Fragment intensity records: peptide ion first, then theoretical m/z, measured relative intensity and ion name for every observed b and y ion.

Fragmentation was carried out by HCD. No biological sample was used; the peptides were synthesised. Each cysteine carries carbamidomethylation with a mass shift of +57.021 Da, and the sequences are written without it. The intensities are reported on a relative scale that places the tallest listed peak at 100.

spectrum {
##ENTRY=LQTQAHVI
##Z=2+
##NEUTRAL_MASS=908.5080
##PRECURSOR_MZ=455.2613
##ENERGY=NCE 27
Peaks
132.102;4 <y1>
231.170;7 <y2>
242.150;52 <b2>
334.690;2 <y6(2+)>
340.180;8 <b6(2+)>
343.198;4 <b3>
368.229;18 <y3>
389.714;24 <b7(2+)>
398.719;5 <y7(2+)>
439.266;14 <y4>
542.293;1 <b5>
567.325;8 <y5>
668.373;100 <y6>
679.352;7 <b6>
778.421;5 <b7>
796.431;13 <y7>
}

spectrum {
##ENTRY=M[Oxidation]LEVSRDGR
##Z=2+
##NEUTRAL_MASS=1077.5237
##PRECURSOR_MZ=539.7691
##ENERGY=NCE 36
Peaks
175.119;10 <y1>
232.140;100 <y2>
252.138;2 <y4(2+)>
261.127;7 <b2>
295.654;2 <y5(2+)>
345.188;16 <y6(2+)>
347.167;5 <y3>
390.169;6 <b3>
409.709;4 <y7(2+)>
466.251;9 <y8(2+)>
590.300;2 <y5>
689.369;3 <y6>
818.411;4 <y7>
847.398;15 <b7>
}

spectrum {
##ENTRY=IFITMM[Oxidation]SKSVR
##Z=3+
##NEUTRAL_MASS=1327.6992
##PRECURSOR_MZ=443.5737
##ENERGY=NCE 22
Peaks
261.160;17 <b2>
362.195;1 <y6(2+)>
427.715;6 <y7(2+)>
478.239;26 <y8(2+)>
534.781;100 <y9(2+)>
608.315;41 <y10(2+)>
723.382;1 <y6>
854.422;1 <y7>
}

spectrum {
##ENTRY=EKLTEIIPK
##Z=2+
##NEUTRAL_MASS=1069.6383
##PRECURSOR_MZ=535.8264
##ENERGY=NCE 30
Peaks
147.113;12 <y1>
244.166;100 <y2>
258.145;6 <b2>
357.250;10 <y3>
371.229;14 <b3>
470.334;6 <y4>
471.305;12 <y8(2+)>
472.277;2 <b4>
599.376;9 <y5>
601.319;2 <b5>
700.424;28 <y6>
714.403;6 <b6>
813.508;38 <y7>
827.487;10 <b7>
}

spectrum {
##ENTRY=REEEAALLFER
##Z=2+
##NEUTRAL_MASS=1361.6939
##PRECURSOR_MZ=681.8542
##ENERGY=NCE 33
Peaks
175.119;100 <y1>
286.151;10 <b2>
304.162;7 <y2>
343.659;3 <b6(2+)>
400.201;5 <b7(2+)>
415.194;17 <b3>
451.230;7 <y3>
456.743;6 <b8(2+)>
544.236;17 <b4>
564.314;6 <y4>
615.273;5 <b5>
686.310;23 <b6>
748.435;8 <y6>
799.394;37 <b7>
819.472;22 <y7>
912.479;39 <b8>
948.515;20 <y8>
1059.547;14 <b9>
1077.557;18 <y9>
1188.589;30 <b10>
1206.600;28 <y10>
}

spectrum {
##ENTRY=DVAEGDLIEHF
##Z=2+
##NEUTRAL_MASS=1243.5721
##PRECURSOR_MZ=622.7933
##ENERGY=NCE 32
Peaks
166.086;100 <y1>
215.103;98 <b2>
286.140;44 <b3>
303.145;68 <y2>
415.182;12 <b4>
432.188;28 <y3>
545.272;13 <y4>
658.356;17 <y5>
773.383;8 <y6>
830.404;65 <y7>
959.447;28 <y8>
1030.484;58 <y9>
}

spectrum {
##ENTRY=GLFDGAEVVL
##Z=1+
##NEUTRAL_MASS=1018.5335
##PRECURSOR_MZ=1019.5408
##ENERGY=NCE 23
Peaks
433.208;3 <b4>
459.281;3 <y4>
490.230;1 <b5>
561.267;11 <b6>
587.340;1 <y6>
690.309;34 <b7>
702.367;2 <y7>
789.378;100 <b8>
849.435;4 <y8>
888.446;86 <b9>
}